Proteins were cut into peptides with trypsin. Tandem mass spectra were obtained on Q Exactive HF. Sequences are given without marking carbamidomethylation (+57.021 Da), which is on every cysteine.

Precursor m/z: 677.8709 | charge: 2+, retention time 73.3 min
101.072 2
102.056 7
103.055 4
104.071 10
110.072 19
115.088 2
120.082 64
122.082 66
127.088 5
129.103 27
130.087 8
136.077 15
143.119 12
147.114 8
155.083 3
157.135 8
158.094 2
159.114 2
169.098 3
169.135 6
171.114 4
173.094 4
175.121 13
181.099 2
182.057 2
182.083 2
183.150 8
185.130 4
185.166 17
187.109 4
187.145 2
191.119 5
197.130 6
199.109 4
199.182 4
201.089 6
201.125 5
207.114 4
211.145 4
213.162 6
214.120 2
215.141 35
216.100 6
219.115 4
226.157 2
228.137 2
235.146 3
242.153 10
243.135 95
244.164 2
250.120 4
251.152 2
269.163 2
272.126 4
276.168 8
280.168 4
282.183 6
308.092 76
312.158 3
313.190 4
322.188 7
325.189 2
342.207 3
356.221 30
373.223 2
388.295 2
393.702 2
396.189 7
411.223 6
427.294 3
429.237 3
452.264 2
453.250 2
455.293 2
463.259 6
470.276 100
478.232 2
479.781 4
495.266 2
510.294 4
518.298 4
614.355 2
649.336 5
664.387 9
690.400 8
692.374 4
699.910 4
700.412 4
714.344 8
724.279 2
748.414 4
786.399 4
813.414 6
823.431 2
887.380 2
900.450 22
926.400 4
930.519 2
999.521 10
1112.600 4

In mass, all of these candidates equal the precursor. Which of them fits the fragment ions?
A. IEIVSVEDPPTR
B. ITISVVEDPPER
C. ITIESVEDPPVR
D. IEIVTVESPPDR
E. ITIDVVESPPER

Option A: IEIVSVEDPPTR.

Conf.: firm, 99%
Ion assignments: [(102.056, "Imm-E"), (158.094, "y1-NH3"), (175.121, "y1"), (215.141, "a2"), (243.135, "b2"), (276.168, "y2"), (342.207, "internal EIV"), (356.221, "b3"), (373.223, "y3"), (427.294, "a4"), (429.237, "internal EIVS"), (452.264, "y4-H2O"), (453.250, "y4-NH3"), (455.293, "b4"), (470.276, "y4"), (714.344, "y6"), (813.414, "y7"), (900.450, "y8"), (999.521, "y9"), (1112.600, "y10")]